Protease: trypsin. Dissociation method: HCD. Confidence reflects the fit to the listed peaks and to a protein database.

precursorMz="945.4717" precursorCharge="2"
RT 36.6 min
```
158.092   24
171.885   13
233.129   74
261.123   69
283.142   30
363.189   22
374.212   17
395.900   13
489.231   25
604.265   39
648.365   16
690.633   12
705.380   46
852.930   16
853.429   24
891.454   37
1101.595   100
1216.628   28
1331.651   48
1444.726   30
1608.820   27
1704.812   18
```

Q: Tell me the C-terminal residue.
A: Residue: lysine (K).

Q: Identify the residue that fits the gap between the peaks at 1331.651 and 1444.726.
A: Subtraction gives 113.075, which matches the residue mass of leucine or isoleucine (L/I) (113.084).

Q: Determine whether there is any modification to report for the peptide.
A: Nope.

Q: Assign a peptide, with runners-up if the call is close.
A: NAPYIDDPLWGSVVTDK
Probability correct: 99%

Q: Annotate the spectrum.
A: 363.189 [y3]; 648.365 [y6]; 705.380 [y7]; 891.454 [y8]; 1101.595 [y10]; 1216.628 [y11]; 1331.651 [y12]; 1444.726 [y13]; 852.930 [y15++]; 283.142 [b3]; 158.092 [a2]; 233.129 [int(PY-CO)]; 261.123 [int(PY)]; 604.265 [int(PYIDD)]; 853.429 [y15++ isotope]

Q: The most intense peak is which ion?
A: The ion y10 accounts for m/z 1101.595: the last 10 residues (PLWGSVVTDK), charge 1+.

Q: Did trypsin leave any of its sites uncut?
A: Missed cleavages: none.

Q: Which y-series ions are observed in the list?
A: y3, y6, y7, y8, y10, y11, y12, y13 and y15.

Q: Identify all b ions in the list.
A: b3.